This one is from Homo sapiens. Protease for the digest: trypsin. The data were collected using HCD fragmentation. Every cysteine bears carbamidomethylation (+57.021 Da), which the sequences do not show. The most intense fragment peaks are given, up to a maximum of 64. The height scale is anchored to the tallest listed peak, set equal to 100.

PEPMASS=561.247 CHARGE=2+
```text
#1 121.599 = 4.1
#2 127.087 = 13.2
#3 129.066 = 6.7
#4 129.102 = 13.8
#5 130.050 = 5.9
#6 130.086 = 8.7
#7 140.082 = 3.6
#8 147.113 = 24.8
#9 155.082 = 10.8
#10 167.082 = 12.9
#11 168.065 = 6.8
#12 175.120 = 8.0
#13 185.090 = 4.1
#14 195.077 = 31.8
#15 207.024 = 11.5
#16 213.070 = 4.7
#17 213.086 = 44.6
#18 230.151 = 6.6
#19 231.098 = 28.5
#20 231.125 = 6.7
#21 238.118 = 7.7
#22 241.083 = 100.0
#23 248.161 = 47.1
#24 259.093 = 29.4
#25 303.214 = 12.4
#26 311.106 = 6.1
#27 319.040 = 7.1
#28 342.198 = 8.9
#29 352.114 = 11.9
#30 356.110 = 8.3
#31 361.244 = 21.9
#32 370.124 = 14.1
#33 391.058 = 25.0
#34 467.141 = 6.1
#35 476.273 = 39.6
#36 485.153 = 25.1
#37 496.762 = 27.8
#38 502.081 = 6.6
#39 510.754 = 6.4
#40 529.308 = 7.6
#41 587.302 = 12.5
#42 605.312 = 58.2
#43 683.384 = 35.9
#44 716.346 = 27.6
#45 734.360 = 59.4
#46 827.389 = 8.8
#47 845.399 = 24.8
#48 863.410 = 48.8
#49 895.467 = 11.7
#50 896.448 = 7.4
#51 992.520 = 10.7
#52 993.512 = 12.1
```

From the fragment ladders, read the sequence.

Neutral mass 1120.479 Da (precursor m/z 561.247, 2+).

y ladder from the C-terminus, baseline water + proton = 19.018:
y1 147.113: +128.095 = K
y2 248.161: +101.048 = T
y3 361.244: +113.083 = L/I
y4 476.273: +115.029 = D
y5 605.312: +129.039 = E
y6 734.360: +129.048 = a mass that would fit E
y7 863.410: +129.050 = E
From: last y ion; to: whole peptide (MH+); difference: 258.08 = a mass that would fit E + E

What the steps support is <258.08>E<129.048>EDLTK; they leave the rest open. Each L may be isoleucine.

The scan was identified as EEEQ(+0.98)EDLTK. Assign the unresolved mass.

Gap 258.08 -> EE (258.085)
Gap 129.048 -> Q(+0.98) (129.043)
Total: 1120.477 Da calculated, 1120.479 Da from the precursor.

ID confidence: very high, 99%
Ion assignments: y1-H2O 129.102; y1-NH3 130.086; y1 147.113; y2-H2O 230.151; a2 231.098; b2-H2O 241.083; y2 248.161; b2 259.093; y3 361.244; b3-H2O 370.124; y4 476.273; y5-H2O 587.302; y5 605.312; y6-H2O 716.346; y6 734.360; y7-H2O 845.399; y7 863.410